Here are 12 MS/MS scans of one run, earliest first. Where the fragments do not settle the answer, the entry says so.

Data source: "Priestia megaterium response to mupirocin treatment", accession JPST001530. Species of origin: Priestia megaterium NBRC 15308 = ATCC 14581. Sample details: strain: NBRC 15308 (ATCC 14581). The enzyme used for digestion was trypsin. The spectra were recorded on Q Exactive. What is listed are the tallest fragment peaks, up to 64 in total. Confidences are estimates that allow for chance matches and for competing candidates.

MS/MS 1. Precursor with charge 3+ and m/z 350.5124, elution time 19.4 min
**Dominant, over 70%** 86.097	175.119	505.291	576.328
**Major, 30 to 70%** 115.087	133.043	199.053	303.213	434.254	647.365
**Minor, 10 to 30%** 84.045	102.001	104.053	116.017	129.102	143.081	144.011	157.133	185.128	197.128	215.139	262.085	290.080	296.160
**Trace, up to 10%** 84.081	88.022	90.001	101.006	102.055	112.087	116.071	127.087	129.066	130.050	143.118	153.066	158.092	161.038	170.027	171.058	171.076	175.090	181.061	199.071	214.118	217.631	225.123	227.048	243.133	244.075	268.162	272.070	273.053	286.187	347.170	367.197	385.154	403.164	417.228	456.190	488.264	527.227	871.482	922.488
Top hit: QIQDMMKR (35%); alternatively other (65%)
Neutral mass: 1048.515 Da
Peak annotations:
y1: 175.12
y2: 303.21
y3: 434.25
y3++: 217.63
y1-NH3: 158.09
y2-NH3: 286.19
y3-NH3: 417.23
b2-NH3: 225.12
immonium Q-NH3: 84.05
immonium K-NH3: 84.08
immonium L/I: 86.10
immonium M: 104.05
immonium R-NH3: 112.09

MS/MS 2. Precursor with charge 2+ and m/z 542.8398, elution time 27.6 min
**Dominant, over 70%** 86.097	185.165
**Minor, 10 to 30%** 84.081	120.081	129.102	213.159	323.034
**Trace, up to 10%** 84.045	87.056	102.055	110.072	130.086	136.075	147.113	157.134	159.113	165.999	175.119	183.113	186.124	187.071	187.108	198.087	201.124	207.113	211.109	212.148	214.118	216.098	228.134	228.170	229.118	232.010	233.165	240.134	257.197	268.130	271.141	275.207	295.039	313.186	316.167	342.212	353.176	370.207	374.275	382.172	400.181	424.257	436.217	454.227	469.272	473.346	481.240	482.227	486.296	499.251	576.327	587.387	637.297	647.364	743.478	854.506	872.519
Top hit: IVQLLNEKK (45%); alternatively other (55%)
Neutral mass: 1083.665 Da
Peak annotations:
y1: 147.11
y2: 275.21
y7: 872.52
y8++: 486.30
b2: 213.16
y1-H2O: 129.10
y1-NH3: 130.09
y2-H2O: 257.20
y7-H2O: 854.51
a2: 185.17
int VQ: 228.13
immonium E-H2O: 84.05
immonium K-NH3: 84.08
immonium L/I: 86.10
immonium N: 87.06
immonium E: 102.06

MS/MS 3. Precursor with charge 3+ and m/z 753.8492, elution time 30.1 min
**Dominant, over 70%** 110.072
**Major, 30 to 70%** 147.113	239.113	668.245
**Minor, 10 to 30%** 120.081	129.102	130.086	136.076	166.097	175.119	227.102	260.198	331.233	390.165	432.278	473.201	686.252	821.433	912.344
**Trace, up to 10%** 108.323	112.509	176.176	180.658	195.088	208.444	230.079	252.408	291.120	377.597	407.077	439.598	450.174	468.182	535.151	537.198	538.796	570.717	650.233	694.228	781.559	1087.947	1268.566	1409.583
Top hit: none found
Neutral mass: 2258.526 Da

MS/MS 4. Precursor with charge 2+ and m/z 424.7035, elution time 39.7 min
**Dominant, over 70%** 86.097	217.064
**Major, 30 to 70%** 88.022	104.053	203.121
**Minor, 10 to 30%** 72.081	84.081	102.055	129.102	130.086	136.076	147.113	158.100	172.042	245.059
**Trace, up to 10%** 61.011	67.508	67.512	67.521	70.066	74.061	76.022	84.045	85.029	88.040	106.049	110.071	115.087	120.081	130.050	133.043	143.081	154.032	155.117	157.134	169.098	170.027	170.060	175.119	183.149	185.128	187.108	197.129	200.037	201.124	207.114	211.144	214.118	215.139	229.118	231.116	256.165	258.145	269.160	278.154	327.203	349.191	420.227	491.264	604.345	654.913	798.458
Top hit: no peptide assigned
Neutral mass: 847.392 Da

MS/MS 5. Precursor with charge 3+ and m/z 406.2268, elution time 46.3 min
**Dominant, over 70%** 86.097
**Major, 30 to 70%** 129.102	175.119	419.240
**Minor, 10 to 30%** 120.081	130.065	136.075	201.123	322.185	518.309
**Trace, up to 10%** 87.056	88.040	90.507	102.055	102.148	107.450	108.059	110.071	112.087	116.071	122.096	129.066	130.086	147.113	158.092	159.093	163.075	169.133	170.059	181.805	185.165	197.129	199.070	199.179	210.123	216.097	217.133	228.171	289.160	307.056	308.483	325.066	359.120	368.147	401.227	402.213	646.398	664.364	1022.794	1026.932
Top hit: NEDIVKVPFR (85%); alternatively other (15%)
Organism: Priestia megaterium | Neutral mass: 1215.659 Da
Peak annotations:
y1: 175.12
y2: 322.19
y3: 419.24
y3++: 210.12
y4: 518.31
y5: 646.40
b3: 359.12
y1-NH3: 158.09
y3-H2O: 401.23
y3-NH3: 402.21
a1: 87.06
a2: 216.10
int VP-CO: 169.13
int VP: 197.13
int VK: 228.17
immonium L/I: 86.10
immonium D: 88.04
immonium E: 102.06
immonium R-NH3: 112.09
immonium F: 120.08

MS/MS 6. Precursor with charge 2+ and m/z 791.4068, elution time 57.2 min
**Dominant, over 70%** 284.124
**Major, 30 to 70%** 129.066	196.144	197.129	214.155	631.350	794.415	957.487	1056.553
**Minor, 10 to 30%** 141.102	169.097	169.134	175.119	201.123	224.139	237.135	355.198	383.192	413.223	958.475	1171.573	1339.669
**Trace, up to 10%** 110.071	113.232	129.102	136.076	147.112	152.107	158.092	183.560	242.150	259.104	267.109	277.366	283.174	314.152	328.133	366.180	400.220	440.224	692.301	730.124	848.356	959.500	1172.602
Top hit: no peptide assigned
Neutral mass: 1580.799 Da
Several fragments fit a peptide of similar m/z: QIPADVYYGVQTAR, charge 2, m/z 790.91; its peaks: y1 175.12, b2 242.15, y6 631.35, y7 794.42, y9 1056.55, y10 1171.57, y12 1339.67

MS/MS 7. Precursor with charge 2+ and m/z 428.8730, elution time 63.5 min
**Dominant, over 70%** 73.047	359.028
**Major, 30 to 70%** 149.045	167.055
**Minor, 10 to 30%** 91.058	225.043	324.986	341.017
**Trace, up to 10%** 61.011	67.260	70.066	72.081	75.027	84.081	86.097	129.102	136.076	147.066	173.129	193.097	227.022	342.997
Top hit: no peptide assigned
Neutral mass: 855.731 Da

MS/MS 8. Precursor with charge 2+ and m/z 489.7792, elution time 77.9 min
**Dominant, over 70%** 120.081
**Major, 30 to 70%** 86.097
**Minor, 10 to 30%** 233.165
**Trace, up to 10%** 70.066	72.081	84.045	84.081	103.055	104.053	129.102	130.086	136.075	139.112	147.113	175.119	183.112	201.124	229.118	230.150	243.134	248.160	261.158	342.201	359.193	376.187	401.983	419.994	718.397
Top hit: FLDLLETK (55%); alternatively other (45%)
Neutral mass: 977.544 Da
Peak annotations:
y1: 147.11
y2: 248.16
y6: 718.40
b2: 261.16
b3: 376.19
y1-H2O: 129.10
y1-NH3: 130.09
y2-H2O: 230.15
y3-H2O: 359.19
a2: 233.17
int LD-CO: 201.12
int LD: 229.12
int LE: 243.13
int LDL: 342.20
immonium E-H2O: 84.05
immonium K-NH3: 84.08
immonium L/I: 86.10
immonium F: 120.08

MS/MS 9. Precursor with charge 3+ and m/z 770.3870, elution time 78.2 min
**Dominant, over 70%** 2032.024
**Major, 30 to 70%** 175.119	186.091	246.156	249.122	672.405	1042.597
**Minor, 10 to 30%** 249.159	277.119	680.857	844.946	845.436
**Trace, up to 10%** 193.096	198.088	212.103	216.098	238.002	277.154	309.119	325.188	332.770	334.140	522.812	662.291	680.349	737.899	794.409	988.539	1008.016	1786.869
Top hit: no peptide assigned
Neutral mass: 2308.139 Da

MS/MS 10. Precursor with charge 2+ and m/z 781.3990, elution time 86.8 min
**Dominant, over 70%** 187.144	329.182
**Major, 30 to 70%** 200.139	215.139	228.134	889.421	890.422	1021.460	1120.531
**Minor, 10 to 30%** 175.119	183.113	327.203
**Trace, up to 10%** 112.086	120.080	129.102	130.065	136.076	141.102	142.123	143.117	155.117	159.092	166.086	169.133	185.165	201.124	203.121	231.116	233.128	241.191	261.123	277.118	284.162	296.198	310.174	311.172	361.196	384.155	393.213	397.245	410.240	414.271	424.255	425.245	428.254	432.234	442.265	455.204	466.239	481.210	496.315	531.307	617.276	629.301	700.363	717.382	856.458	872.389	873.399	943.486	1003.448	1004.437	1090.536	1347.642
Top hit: TINIVMPYYGYAR at M+1 (80%); alternatively other (20%)
Neutral mass: 1560.783 Da (M+1 peak)
Peak annotations:
y1: 175.12
y4: 466.24
y5: 629.30
y7: 889.42
b2: 215.14
b3: 329.18
b4: 442.27
y7-NH3: 872.39
b3-H2O: 311.17
b4-H2O: 424.26
a2: 187.14
a4: 414.27
int IN-CO: 200.14
int VM-CO: 203.12
int IN: 228.13
int VM: 231.12
int PY-CO: 233.13
int PY: 261.12
int NIV: 327.20
int YYG: 384.16
int PYYG: 481.21
immonium R-NH3: 112.09
immonium Y: 136.08
y7-NH3 isotope: 873.40
y7 isotope: 890.42

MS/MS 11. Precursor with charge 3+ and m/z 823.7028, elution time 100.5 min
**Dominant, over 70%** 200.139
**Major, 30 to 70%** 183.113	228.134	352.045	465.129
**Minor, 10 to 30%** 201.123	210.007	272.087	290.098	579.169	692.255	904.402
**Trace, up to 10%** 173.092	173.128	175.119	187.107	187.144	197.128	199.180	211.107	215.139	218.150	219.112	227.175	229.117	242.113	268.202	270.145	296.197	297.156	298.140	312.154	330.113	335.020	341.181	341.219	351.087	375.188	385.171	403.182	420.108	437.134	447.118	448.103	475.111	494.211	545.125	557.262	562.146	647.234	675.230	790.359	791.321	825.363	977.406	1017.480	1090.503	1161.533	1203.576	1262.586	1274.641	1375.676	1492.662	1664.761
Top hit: unassigned
Neutral mass: 2468.087 Da

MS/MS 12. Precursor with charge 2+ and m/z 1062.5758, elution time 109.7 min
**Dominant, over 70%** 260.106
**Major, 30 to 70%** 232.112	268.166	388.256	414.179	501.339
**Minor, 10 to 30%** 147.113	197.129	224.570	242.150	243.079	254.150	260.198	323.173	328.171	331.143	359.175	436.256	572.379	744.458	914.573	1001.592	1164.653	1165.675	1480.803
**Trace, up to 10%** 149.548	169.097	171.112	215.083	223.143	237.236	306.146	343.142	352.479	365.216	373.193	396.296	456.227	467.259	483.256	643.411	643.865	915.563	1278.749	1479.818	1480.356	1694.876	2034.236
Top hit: no reliable match
Neutral mass: 2123.137 Da